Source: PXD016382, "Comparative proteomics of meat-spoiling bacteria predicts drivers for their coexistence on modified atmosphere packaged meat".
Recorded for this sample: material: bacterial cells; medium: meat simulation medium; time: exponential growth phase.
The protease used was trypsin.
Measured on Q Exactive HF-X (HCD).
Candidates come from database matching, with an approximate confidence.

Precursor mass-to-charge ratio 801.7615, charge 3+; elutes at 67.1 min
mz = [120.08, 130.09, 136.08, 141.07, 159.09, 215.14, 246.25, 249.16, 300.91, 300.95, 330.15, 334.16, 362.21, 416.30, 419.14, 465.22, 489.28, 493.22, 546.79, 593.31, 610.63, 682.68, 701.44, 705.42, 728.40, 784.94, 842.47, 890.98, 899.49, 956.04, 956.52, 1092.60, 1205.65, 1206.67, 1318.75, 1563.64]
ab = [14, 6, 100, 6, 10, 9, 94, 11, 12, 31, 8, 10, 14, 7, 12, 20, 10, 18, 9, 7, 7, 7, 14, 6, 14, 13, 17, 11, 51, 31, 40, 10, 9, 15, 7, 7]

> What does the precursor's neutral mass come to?
The value is 2402.263 Da, the product of (m/z − 1.00728) and 3.

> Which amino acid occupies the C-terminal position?
R (arginine).

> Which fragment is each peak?
416.30: y3 +KLR | 701.44: y6 +GLD | 489.28: y8^2+ +FE | 1092.60: y9 +D | 546.79: y9^2+ | 1205.65: y10 +L | 1318.75: y11 +I | 728.40: y12^2+ +H | 784.94: y13^2+ +L | 842.47: y14^2+ +D | 899.49: y15^2+ +N | 956.04: y16^2+ +I | 330.15: b3 +(-17.03)-QFA | 493.22: b4 +Y | 890.98: y15-NH3^2+ | 465.22: a4 | 120.08: imm. F | 136.08: imm. Y

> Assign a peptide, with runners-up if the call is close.
#1 (-17.03)-QFAYINDLHILDFEGLDKLR (prob. 0.99)

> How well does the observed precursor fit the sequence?
m/z (calc) = 801.7496; error = +14.8 ppm.

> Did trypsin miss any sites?
1, on the C-terminal side of K18.

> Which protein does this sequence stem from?
Probable septum site-determining protein MinC (minC, A0AAW9KAT5, Carnobacterium maltaromaticum), residues 197 to 216.